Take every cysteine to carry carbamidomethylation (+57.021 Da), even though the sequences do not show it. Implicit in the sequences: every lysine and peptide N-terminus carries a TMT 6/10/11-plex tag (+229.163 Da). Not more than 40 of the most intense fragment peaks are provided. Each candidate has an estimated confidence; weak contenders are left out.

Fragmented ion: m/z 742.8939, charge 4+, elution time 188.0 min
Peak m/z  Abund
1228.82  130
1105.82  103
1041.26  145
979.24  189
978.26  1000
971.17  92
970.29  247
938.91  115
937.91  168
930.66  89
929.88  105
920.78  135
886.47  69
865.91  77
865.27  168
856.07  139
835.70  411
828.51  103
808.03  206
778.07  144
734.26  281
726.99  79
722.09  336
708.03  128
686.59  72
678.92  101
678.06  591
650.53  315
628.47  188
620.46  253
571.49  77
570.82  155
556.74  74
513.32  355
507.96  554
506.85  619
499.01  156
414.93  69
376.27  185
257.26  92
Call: KYFDQVDISN(deam)GLDWSLDHK - 0.98
Mods: deamidation on N10
Intensity explained: 62%
Backbone bonds with an ion: 12 of 18
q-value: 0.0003
Protein match: Regucalcin (Rgn, Q03336)
Protein positions: 145-163
Neutral mass: 2967.546 Da
Residues the ladder does not order: K1-D4, I8-S9, G11-L12, S15-L16
Marked peaks:
257.26  y2(2+)
376.27  y1
414.93  y5(2+)
506.85  b4(2+)
513.32  y2
570.82  b5(2+)
620.46  b6(2+)
628.47  y3
650.53  y9(2+)
678.06  b7(2+)
708.03  y10(2+)
778.07  b9(2+)
808.03  y12(2+)
828.51  y5
835.70  b10(2+)
865.91  y13(2+)
920.78  b12(2+)
978.26  b13(2+)
1105.82  b15-H2O(2+)
1228.82  b17(2+)

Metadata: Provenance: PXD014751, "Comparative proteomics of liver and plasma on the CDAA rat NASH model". Sampled organism(s): Rattus norvegicus. Sample details: strain: Han Wistar (RjHan:WI); time: 12 weeks on diet; diet: CDAA and CSAA animals mixed in one TMT plex. Protein cleavage by trypsin. Fragmentation: CID; instrument: Orbitrap Fusion Lumos. Fragments were measured at unit resolution, so match them within 0.5 m/z.